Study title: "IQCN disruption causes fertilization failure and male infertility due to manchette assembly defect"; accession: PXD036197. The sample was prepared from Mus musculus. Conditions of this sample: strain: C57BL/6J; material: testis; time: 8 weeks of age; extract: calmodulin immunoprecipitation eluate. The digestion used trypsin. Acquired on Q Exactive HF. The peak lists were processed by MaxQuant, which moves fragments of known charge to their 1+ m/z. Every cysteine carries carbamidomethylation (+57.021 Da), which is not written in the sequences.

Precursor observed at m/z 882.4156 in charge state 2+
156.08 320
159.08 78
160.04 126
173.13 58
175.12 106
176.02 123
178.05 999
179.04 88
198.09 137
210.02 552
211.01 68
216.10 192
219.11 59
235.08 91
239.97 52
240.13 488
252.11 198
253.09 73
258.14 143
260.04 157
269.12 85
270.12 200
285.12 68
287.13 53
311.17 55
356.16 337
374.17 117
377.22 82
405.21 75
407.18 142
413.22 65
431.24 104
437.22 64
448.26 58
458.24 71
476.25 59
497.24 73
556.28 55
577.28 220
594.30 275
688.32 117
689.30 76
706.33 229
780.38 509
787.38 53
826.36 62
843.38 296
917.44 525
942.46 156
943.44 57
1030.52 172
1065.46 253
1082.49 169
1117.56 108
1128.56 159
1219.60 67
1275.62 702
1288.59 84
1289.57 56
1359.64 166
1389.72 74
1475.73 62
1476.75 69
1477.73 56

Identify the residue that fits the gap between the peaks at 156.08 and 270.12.
They sit 114.04 apart, and that matches asparagine (N) (residue mass 114.04).

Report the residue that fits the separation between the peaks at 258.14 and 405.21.
The gap comes to 147.07. The residue that fits is phenylalanine (F), residue mass 147.07.

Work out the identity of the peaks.
156.08 y1 | 240.13 b3-H2O | 252.11 y2-H2O | 253.09 y2-NH3 | 258.14 b3 | 270.12 y2 | 377.22 a4 | 405.21 b4 | 407.18 y3 | 437.22 HEGL internal | 448.26 a5 | 458.24 b5-H2O | 476.25 b5 | 556.28 y10-NH3++ | 577.28 y5 | 688.32 y6-H2O | 689.30 y6-NH3 | 706.33 y6 | 826.36 y7-NH3 | 843.38 y7 | 942.46 y8 | 1128.56 y10 | 1288.59 y11 | 1359.64 y12

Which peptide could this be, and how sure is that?
GSLFACSVVHEGLHNH
Chance of being right: 0.99

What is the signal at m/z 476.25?
That peak, m/z 476.25, is b5: the first 5 residues (GSLFA), charge 1+.

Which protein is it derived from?
Ig-like domain-containing protein (Q9D8L4), residues 446 to 461 (shared; other genes: 3).

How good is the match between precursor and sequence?
From the calculated m/z, 882.4177, an error of -2.4 ppm follows.